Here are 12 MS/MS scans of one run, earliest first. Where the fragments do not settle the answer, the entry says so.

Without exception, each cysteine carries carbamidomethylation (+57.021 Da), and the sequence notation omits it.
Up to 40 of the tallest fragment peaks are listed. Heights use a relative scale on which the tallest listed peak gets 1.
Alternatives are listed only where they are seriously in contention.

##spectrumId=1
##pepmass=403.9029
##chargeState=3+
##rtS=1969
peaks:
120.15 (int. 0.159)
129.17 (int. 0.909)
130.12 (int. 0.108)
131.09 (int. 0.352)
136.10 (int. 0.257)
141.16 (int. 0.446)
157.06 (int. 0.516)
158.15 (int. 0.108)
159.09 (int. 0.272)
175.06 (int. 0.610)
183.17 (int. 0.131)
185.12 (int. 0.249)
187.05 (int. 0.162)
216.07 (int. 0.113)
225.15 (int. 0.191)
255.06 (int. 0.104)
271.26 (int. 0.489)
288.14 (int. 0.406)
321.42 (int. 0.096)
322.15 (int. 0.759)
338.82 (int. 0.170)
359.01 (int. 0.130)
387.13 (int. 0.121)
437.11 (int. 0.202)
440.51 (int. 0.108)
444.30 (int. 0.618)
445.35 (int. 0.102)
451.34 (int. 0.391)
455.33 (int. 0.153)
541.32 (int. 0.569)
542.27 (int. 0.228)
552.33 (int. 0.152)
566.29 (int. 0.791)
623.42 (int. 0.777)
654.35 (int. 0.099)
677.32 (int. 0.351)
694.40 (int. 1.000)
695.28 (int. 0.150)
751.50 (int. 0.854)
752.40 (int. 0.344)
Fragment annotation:
  175.06 y1+ +R
  288.14 y2+ +L
  387.13 y3+ +V
  444.30 y4+ +G
  541.32 y5+ +P
  654.35 y6+ +L
  751.50 y7+ +P
  440.51 y8++ +K
  187.05 b2+ +AD
  157.06 y1-H2O+
  159.09 a2+
  216.07 a3+
  445.35 y4+ isotope
  542.27 y5+ isotope
  752.40 y7+ isotope
ID: ADGSKPLPGVLR
Assignment confidence: firm

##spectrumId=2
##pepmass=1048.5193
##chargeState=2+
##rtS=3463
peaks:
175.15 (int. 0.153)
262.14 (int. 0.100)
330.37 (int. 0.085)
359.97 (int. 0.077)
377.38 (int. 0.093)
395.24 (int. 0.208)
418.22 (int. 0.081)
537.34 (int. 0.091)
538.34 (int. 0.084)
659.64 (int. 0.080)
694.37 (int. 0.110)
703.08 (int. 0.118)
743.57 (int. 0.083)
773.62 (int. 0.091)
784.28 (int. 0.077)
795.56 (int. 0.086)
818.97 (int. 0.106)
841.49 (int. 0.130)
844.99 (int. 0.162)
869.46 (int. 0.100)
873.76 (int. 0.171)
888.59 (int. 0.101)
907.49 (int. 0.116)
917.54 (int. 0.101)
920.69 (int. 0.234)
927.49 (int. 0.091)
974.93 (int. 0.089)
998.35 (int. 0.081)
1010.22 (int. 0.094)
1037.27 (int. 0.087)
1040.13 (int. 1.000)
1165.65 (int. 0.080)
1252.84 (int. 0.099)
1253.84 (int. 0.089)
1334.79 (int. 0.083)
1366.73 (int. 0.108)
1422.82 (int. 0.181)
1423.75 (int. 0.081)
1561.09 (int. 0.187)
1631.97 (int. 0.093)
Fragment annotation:
  175.15 y1+ +R
  694.37 y6+
  795.56 y7+ +T
  1165.65 y10+ +WLA
  1252.84 y11+ +S
  1422.82 y13+ +GL
  395.24 b3+ +EQH
  537.34 b5+ +AA
  703.08 y13-H2O++
  1253.84 y11+ isotope
  1423.75 y13+ isotope
ID: EQHAAHGLSWLATYGEAVR
Assignment confidence: good

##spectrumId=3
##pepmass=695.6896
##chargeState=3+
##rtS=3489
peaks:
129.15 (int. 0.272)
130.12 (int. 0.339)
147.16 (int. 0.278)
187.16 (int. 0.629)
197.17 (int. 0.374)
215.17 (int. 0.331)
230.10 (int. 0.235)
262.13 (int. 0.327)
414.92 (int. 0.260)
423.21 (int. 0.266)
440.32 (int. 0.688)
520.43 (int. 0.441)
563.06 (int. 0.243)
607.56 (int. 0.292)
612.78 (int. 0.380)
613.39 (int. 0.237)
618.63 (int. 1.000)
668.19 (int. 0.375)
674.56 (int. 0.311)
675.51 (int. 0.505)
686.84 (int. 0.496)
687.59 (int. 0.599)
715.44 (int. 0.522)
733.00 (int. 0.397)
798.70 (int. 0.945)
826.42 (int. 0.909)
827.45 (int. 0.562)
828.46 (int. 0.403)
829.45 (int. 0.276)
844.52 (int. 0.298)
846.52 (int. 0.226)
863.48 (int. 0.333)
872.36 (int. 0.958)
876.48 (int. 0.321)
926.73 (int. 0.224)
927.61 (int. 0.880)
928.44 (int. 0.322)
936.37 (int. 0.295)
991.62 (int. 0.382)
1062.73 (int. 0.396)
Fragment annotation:
  147.16 y1+ +K
  262.13 y2+ +D
  675.51 y6+
  423.21 y8++ +GL
  612.78 y11++ +TYD
  798.70 y14++ +NEQ
  872.36 y15++ +F
  936.37 y16++ +Q
  215.17 b2+ +LT
  129.15 y1-H2O+
  197.17 b2-H2O+
  844.52 b7-NH3+
  187.16 a2+
ID: LTQFNEQTYDGLKTAIDK
Assignment confidence: firm

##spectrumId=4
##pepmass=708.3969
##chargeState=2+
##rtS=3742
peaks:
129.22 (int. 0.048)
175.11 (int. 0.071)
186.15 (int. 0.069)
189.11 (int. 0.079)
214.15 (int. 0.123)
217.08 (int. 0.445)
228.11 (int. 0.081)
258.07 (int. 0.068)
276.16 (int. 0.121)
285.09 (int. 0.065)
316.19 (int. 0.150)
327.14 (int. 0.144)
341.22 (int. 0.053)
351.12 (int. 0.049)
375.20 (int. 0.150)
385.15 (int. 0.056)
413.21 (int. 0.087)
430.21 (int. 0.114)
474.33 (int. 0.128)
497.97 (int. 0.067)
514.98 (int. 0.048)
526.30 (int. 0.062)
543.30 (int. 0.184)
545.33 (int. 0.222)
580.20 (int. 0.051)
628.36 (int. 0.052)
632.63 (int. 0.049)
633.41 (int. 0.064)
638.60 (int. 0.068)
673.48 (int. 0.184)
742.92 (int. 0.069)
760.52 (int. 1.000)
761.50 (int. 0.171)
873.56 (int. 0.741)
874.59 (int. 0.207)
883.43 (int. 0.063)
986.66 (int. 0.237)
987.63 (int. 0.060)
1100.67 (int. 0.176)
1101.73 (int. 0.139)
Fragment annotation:
  175.11 y1+ +R
  276.16 y2+ +T
  375.20 y3+ +V
  474.33 y4+ +V
  545.33 y5+ +A
  673.48 y6+ +Q
  760.52 y7+ +S
  873.56 y8+ +L
  986.66 y9+ +L
  1100.67 y10+ +N
  217.08 b2+ +SE
  316.19 b3+ +V
  430.21 b4+ +N
  543.30 b5+ +L
  413.21 b4-NH3+
  526.30 b5-NH3+
  189.11 a2+
  628.36 a6+
  761.50 y7+ isotope
  874.59 y8+ isotope
  987.63 y9+ isotope
  1101.73 y10+ isotope
ID: SEVNLLSQAVVTR
Assignment confidence: firm

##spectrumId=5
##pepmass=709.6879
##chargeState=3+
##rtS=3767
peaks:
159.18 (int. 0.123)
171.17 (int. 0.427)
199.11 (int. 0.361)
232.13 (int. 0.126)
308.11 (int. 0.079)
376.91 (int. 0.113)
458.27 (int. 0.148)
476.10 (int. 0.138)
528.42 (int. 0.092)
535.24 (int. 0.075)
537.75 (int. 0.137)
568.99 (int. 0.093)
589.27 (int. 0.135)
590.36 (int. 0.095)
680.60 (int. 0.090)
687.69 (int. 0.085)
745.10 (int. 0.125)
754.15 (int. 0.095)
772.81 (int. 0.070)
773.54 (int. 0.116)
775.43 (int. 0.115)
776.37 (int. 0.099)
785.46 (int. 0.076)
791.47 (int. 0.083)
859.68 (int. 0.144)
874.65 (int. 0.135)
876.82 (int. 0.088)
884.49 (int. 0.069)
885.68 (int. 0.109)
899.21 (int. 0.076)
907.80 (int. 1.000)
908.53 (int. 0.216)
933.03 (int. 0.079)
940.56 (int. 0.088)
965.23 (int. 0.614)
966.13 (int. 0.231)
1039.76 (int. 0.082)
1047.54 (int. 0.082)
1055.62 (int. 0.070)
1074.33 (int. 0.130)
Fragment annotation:
  232.13 y2+ +GR
  476.10 y4+ +ED
  589.27 y5+ +I
  775.43 y6+ +W
  772.81 y14++
  907.80 y17++ +PTA
  965.23 y18++ +D
  199.11 b2+ +VV
  458.27 y4-H2O+
  171.17 a2+
  159.18 imm(W)
ID: VVDPTAGRDAVGDVWIEDGR
Assignment confidence: good

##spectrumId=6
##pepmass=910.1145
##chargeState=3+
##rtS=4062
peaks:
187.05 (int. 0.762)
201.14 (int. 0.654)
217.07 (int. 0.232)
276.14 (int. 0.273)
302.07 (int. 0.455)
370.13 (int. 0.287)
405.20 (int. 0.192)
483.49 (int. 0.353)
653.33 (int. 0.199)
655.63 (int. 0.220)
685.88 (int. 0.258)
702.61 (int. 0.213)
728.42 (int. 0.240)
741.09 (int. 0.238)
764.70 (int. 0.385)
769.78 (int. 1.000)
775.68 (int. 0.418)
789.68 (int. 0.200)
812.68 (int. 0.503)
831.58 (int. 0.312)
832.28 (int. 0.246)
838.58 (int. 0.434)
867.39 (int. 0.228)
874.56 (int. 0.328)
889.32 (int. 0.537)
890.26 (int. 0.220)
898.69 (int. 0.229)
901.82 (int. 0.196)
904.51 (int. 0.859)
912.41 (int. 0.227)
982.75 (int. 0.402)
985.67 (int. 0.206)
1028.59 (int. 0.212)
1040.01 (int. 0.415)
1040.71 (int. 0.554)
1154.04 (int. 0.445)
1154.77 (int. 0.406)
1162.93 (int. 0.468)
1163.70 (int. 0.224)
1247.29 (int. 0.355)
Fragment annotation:
  276.14 y3+ +GEA
  405.20 y4+ +E
  867.39 y25+++
  1162.93 b22++
  370.13 b4-NH3+
  653.33 b7-NH3+
  302.07 a3+
  904.51 p-H2O+++
ID: QNSGLVADRILETAKPTADDLDEGEA
Assignment confidence: tentative

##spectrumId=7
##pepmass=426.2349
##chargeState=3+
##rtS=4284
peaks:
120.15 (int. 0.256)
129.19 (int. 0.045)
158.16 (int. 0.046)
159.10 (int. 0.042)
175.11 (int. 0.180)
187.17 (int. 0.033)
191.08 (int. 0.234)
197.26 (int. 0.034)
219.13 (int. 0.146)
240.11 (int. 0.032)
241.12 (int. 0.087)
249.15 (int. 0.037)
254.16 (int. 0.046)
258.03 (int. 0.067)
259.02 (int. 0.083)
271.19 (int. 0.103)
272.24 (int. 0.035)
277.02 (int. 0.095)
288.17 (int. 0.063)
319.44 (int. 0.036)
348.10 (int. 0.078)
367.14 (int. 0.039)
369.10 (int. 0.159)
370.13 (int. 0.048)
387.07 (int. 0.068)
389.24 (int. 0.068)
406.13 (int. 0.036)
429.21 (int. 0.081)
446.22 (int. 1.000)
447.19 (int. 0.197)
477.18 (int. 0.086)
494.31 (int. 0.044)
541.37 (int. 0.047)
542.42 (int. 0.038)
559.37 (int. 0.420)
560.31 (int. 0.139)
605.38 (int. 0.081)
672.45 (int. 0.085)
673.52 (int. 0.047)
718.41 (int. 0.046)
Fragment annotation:
  175.11 y1+ +R
  288.17 y2+ +L
  389.24 y3+ +T
  446.22 y4+ +G
  559.37 y5+ +L
  672.45 y6+ +L
  219.13 b2+ +AF
  348.10 b3+ +E
  477.18 b4+ +E
  605.38 b5+ +Q
  718.41 b6+ +L
  158.16 y1-NH3+
  429.21 y4-NH3+
  541.37 y5-H2O+
  191.08 a2+
  271.19 y2-NH3+ or y5-H2O++
  120.15 imm(F)
  447.19 y4+ isotope
  560.31 y5+ isotope
  673.52 y6+ isotope
ID: AFEEQLLGTLR
Assignment confidence: firm

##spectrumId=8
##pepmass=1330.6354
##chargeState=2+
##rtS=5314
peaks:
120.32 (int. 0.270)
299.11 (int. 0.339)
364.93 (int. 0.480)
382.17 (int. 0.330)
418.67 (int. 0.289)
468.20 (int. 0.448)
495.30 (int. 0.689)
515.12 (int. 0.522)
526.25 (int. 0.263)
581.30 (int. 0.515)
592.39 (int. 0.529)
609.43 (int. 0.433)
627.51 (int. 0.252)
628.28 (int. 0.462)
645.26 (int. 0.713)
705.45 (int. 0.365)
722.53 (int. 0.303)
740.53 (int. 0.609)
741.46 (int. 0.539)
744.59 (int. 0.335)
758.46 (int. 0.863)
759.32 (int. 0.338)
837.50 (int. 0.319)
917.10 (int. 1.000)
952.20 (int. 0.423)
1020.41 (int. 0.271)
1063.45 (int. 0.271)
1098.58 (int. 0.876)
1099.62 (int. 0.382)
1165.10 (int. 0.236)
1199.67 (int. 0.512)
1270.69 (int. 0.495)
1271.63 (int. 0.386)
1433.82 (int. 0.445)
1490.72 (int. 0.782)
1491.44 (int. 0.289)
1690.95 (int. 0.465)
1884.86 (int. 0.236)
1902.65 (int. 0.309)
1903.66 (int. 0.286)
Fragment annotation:
  581.30 y5+
  744.59 y6+ +Y
  1098.58 y9+ +PQE
  1199.67 y10+ +T
  1270.69 y11+ +A
  1433.82 y12+ +Y
  1490.72 y13+ +G
  1690.95 y15+ +TV
  1902.65 y17+ +PD
  952.20 y17++
  645.26 b7+
  758.46 b8+ +L
  1884.86 y17-H2O+
  299.11 b4-H2O+
  627.51 b7-H2O+
  628.28 b7-NH3+
  740.53 b8-H2O+
  837.50 b9-H2O+
  120.32 imm(F)
  759.32 b8+ isotope
  1099.62 y9+ isotope
  1271.63 y11+ isotope
  1903.66 y17+ isotope
ID: SGATTINLPDTVGYATPQEYGAMFR
Assignment confidence: good

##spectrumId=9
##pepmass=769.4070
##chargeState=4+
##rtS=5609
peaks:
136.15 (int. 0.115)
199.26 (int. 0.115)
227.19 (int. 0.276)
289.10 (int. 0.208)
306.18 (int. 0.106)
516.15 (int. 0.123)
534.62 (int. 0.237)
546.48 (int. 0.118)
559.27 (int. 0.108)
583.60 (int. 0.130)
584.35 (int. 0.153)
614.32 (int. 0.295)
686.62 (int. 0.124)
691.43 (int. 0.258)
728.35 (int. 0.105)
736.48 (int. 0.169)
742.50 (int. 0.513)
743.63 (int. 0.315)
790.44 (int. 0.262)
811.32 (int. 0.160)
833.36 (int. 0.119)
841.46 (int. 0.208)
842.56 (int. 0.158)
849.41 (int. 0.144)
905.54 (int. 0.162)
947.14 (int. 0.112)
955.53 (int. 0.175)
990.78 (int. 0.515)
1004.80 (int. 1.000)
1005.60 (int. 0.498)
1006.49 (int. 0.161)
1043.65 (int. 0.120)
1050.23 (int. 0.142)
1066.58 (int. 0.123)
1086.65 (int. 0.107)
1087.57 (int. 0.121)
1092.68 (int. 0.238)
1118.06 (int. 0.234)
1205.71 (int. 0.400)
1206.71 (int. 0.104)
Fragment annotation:
  614.32 y6+
  742.50 y8+ +GA
  841.46 y9+ +V
  534.62 y11++ +PE
  1086.65 y20++
  691.43 b7+
  790.44 b8+ +V
  833.36 b15++
  1004.80 b18++ +PFV
  136.15 imm(Y)
  743.63 y8+ isotope
ID: RADGGYAVLFEEAERPFVPEVGAGGLLVR
Assignment confidence: good

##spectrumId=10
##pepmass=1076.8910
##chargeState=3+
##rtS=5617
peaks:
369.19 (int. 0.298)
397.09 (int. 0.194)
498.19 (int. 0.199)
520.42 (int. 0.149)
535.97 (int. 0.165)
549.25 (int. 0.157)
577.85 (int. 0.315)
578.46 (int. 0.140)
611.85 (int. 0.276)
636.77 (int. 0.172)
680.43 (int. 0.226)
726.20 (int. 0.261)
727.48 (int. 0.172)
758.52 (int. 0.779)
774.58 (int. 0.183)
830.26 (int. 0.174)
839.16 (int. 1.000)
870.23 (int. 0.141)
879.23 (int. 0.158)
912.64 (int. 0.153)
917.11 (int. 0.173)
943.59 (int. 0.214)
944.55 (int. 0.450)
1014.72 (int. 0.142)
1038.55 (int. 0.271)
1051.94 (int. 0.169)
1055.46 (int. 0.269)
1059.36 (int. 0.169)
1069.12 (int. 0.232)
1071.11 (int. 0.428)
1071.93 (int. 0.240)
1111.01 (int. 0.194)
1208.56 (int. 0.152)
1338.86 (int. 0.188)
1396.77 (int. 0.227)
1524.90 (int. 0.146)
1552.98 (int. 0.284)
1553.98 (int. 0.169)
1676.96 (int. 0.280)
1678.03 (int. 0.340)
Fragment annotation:
  1208.56 y10+
  726.20 y12++ +IE
  1676.96 y14+ +PE
  839.16 y14++
  917.11 y16++ +GV
  611.85 y16+++
  498.19 b4+
  758.52 b6+ +FL
  577.85 b10++
  1396.77 b12+ +IE
  1552.98 b14+ +GV
  727.48 b13++ or y6-NH3+
  1071.11 p-H2O+++
  1553.98 b14+ isotope
  1678.03 y14+ isotope
ID: RLLDFLPANNIEGVPEIESFDDVNRLDK
Assignment confidence: good

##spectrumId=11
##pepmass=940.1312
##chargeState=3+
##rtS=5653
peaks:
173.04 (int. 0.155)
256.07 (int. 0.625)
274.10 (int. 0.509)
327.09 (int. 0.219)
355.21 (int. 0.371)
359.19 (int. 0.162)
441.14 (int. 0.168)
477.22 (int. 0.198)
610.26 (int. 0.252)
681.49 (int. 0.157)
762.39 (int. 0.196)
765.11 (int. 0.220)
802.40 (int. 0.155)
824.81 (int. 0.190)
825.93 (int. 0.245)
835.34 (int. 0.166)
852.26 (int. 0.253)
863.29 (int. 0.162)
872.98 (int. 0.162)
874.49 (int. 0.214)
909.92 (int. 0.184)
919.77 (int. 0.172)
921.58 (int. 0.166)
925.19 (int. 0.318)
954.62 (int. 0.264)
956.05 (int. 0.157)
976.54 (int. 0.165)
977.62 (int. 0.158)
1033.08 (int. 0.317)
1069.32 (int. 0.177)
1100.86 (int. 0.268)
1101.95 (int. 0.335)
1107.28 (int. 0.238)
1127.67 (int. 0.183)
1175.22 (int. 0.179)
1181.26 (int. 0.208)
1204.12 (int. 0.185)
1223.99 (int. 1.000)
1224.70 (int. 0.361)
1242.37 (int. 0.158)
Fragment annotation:
  919.77 y16++
  976.54 y17++ +L
  1101.95 y19++ +SY
  1175.22 y20++ +F
  1223.99 y21++ +P
  274.10 b3+ +DAS
  256.07 b3-H2O+
  355.21 b4-H2O+
ID: DASVPFSYLDGNQKPVGYAFEICLK
Assignment confidence: good

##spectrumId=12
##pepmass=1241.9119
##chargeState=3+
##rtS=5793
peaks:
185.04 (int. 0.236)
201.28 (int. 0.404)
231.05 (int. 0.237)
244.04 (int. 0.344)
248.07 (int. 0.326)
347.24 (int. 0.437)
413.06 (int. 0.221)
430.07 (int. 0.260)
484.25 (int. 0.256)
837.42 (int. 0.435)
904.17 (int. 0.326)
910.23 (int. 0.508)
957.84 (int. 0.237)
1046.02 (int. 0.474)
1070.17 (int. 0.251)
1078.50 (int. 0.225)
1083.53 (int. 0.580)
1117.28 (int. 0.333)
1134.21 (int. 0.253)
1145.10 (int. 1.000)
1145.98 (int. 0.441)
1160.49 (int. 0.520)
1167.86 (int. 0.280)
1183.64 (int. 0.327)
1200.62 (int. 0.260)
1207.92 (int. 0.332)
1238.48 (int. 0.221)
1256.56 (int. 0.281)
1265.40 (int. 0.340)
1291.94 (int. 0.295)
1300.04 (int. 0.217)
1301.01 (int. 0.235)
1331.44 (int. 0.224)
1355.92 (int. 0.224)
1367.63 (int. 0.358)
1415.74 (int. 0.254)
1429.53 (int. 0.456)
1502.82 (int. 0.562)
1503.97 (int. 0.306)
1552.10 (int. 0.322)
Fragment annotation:
  1083.53 y20++
  1331.44 y25++
  347.24 b3+ +QFA
  1207.92 b23++
  1300.04 b25++ +IA
  1046.02 b29+++
  248.07 a2+
  1415.74 a14+
ID: QFAESVGENTVHGSDSADNARLEIAQFFNEADIAA
Assignment confidence: tentative

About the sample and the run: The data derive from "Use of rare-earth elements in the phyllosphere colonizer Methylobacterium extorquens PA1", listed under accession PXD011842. organism=Methylorubrum extorquens PA1. Sample details: strain: PA1; material: bacterial cells. Proteolysis was carried out with trypsin. Acquisition details: instrument Orbitrap Fusion, fragmentation HCD. MS2 resolution: low (0.5 m/z tolerance).